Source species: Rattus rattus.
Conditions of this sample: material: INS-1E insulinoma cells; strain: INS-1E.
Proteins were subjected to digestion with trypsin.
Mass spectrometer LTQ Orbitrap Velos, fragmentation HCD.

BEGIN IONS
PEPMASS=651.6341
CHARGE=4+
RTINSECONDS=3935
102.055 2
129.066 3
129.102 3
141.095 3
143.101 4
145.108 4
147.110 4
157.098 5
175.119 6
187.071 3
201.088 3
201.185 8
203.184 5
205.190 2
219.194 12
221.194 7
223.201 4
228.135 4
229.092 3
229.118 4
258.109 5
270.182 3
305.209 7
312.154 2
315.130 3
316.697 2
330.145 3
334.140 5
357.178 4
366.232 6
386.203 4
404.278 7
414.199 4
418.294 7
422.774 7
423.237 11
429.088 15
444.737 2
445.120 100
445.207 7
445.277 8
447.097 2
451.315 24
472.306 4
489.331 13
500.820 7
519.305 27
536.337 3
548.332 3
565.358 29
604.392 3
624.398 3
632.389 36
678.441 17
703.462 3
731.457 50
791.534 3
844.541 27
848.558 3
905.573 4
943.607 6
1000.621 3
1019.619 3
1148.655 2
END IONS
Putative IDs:
1. [iTRAQ8plex]-VDLVIVGAEGVVENGGIINK[iTRAQ8plex] (prob. 0.99)
Modifications: an iTRAQ 8-plex tag on the N-terminus and an iTRAQ 8-plex tag on K20
Molecular formula: C102[13C]14H199N29[15N]2O35
Calculated monoisotopic mass: 2602.5155 Da
Precursor error: -3.2 ppm
Share of listed intensity explained: 52%
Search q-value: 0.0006
Precursor neutral mass: 2602.507 Da
Residues whose order the peaks leave open: A8-V12
Peak annotations:
451.315: y1
565.358: y2
678.441: y3
791.534: y4
848.558: y5
905.573: y6
1019.619: y7
1148.655: y8
404.278: b1
519.305: b2
632.389: b3
731.457: b4
844.541: b5
943.607: b6
1000.621: b7
548.332: y2-17
604.392: a3
703.462: a4
129.066: int. GA
129.102: int. VG-28
157.098: int. VG
187.071: int. EG
201.088: int. AE
228.135: int. IN
229.092: int. NGG
229.118: int. DL
258.109: int. GAE
270.182: int. IVG
315.130: int. GAEG
357.178: int. VGAE
102.055: imm(E)
305.209: cleaved tag